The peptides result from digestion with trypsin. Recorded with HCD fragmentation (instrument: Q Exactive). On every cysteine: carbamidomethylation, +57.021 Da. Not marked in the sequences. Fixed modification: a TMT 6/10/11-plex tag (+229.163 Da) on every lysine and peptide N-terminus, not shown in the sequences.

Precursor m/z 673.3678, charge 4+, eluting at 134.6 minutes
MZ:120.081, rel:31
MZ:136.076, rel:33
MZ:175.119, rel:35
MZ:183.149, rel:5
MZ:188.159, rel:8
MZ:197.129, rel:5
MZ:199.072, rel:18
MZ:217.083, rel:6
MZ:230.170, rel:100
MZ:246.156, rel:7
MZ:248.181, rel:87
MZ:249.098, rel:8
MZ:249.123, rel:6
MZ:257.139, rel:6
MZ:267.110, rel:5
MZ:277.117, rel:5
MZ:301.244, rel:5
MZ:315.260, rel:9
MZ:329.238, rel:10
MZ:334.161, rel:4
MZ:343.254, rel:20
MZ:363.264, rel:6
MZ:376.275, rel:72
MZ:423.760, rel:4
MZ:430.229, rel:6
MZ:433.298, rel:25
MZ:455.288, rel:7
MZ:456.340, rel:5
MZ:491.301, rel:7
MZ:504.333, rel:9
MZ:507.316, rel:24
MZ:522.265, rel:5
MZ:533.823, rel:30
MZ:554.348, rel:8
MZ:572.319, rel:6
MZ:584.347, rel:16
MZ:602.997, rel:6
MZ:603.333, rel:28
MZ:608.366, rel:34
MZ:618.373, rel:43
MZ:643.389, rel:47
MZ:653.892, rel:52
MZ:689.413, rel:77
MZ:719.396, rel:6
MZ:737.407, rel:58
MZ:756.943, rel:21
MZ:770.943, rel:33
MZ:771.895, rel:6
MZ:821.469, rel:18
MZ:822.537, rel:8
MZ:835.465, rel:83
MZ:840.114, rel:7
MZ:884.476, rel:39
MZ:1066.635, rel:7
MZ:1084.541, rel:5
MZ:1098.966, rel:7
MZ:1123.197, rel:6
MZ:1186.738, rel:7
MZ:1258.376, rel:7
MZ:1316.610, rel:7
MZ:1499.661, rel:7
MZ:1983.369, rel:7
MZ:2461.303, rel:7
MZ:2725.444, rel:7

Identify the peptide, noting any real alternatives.
#1 ILLRNPGNQAAYEHFETMK - 99%

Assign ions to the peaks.
230.170 is whole tag, 835.465 is b13^2, 689.413 is b11^2, 376.275 is y1, 737.407 is y4, 653.892 is b10^2, 618.373 is b9^2, 884.476 is y5, 608.366 is y3, 770.943 is b12^2, 136.076 is Imm-Y, 120.081 is Imm-F, 507.316 is y2, 343.254 is b1, 315.260 is a1, 554.348 is b8^2, 822.537 is b5-17, 249.098 is EH-18 internal, 719.396 is y4-18, 249.123 is FE-28 internal, 363.264 is b4^2, 602.997 is b14^3, 456.340 is b2, 267.110 is EH internal, 277.117 is FE internal

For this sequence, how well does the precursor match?
By calculation the m/z is 673.3677, which means an error of +0.2 ppm.

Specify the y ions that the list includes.
y1, y2, y3, y4 and y5.

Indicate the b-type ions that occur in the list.
b1, b2, b4, b8, b9, b10, b11, b12, b13 and b14.

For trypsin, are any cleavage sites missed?
No cut occurred after R4, so the count is 1.